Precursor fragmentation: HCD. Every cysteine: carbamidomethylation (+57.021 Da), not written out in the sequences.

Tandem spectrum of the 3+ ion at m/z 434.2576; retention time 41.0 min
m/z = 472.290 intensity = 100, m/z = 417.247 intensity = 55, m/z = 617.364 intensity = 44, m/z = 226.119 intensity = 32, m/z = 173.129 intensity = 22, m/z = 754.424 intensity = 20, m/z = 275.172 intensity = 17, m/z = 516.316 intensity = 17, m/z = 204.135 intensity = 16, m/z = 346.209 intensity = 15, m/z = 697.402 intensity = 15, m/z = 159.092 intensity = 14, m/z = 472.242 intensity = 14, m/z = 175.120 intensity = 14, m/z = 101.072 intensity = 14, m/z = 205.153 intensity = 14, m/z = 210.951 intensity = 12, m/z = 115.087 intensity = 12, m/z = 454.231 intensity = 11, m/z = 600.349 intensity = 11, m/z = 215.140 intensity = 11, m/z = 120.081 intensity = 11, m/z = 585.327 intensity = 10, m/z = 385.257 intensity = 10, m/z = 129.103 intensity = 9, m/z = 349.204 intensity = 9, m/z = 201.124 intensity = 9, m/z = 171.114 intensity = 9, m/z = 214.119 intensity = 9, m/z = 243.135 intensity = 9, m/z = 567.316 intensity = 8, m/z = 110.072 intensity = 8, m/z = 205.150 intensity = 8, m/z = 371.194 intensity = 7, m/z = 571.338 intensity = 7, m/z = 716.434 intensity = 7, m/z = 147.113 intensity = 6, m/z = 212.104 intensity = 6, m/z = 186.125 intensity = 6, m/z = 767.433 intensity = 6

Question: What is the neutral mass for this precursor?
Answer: A neutral mass of 1299.751 Da follows from (m/z − 1.00728) × 3.

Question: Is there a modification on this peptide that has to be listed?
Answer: No, there is none to report.

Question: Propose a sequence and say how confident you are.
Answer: IEQTLVTVAAAGK [almost certain]

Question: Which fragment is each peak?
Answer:
147.113	y1 +K
204.135	y2 +G
275.172	y3 +A
346.209	y4 +A
417.247	y5 +A
516.316	y6 +V
617.364	y7 +T
716.434	y8 +V
243.135	b2 +IE
371.194	b3 +Q
472.242	b4 +T
585.327	b5 +L
129.103	y1-H2O
186.125	y2-H2O
454.231	b4-H2O
567.316	b5-H2O
767.433	b7-H2O
215.140	a2
214.119	AAA internal
101.072	immonium Q

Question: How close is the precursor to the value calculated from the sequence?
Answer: theoretical_mz=434.2539; error=+8.6 ppm.

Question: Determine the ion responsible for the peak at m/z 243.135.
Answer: At m/z 243.135: b2, corresponding to the first 2 residues (IE), charge 1+.

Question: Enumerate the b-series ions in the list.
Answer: b2, b3, b4 and b5.